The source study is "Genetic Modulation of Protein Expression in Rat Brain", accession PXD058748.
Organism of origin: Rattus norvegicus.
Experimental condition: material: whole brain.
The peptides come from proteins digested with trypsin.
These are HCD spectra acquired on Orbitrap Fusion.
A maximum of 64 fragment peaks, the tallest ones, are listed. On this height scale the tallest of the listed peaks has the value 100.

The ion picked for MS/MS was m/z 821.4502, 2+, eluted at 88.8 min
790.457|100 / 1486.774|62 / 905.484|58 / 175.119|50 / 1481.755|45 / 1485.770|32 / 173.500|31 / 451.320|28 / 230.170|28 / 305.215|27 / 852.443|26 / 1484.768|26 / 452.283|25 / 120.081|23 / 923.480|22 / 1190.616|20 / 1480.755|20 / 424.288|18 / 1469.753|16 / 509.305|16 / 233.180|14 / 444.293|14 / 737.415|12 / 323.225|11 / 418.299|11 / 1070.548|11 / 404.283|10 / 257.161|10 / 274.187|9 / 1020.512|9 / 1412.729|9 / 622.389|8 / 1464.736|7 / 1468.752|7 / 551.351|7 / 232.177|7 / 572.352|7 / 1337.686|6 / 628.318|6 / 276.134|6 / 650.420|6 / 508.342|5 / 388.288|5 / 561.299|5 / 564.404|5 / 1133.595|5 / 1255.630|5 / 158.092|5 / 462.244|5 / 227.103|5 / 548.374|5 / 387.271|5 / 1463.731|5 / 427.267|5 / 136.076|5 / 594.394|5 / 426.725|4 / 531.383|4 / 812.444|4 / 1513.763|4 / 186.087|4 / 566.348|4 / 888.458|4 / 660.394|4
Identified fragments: 120.081 = immonium F, 158.092 = y1-NH3, 175.119 = y1, 186.087 = QG internal, 257.161 = y2-NH3, 274.187 = y2, 276.134 = FQ internal, 305.215 = cleaved tag, 387.271 = y3, 424.288 = a1, 427.267 = y4-NH3, 444.293 = y4, 452.283 = b1, 509.305 = b2, 572.352 = y5, 594.394 = a3, 622.389 = b3, 737.415 = b4, 790.457 = y7, 812.444 = precursor-H2O++, 852.443 = b5, 888.458 = y8-NH3, 905.484 = y8, 923.480 = b6, 1020.512 = y9, 1070.548 = b7, 1133.595 = y10, 1190.616 = y11, 1255.630 = b9
Candidate sequences:
1. [TMTpro]-FGIDDAFQGLVR (confidence 99%)
Formula: C69[13C]7H117N17[15N]2O21; Calculated mass: 1640.8847 Da; Matched intensity: 53%; Backbone bonds with an ion: 11 of 11; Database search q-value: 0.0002; From protein: GTP-binding protein Rit2 (Rit2, Q5BJQ5); Position in protein: 168-179; Measured neutral mass: 1640.886 Da; Order not shown by the fragments: none